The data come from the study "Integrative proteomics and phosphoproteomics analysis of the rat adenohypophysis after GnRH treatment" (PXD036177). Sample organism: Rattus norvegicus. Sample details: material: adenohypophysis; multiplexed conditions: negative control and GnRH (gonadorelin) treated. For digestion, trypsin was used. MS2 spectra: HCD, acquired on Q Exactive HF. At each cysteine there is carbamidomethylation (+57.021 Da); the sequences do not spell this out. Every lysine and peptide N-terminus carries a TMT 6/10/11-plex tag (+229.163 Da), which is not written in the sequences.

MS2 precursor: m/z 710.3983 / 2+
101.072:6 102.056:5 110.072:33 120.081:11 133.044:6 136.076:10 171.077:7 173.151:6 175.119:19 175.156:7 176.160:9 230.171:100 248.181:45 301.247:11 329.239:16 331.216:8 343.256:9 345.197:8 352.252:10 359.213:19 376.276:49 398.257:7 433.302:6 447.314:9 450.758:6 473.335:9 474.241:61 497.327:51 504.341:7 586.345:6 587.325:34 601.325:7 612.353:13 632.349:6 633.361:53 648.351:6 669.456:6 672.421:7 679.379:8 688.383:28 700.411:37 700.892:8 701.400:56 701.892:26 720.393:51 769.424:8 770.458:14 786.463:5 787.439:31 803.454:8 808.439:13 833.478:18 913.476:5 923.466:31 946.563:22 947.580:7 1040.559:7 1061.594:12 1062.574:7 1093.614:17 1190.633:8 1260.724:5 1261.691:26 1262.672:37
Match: EDLISPCK
Estimated confidence: firm
Backbone bonds with an ion: 6 of 7
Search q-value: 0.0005
Source protein: Rho-associated protein kinase (Rock1, D4A5S0)
Precursor neutral mass: 1418.782 Da
Order not shown by the fragments: P6-C7
Explained peaks: 102.056: imm(E); 133.044: imm(C(cam)); 230.171: cleaved tag; 331.216: a1; 359.213: b1; 376.276: y1; 474.241: b2; 587.325: b3; 633.361: y3; 700.411: b4; 701.400: parent-H2O++; 701.892: parent-NH3++; 720.393: y4; 787.439: b5; 833.478: y5; 946.563: y6; 1061.594: y7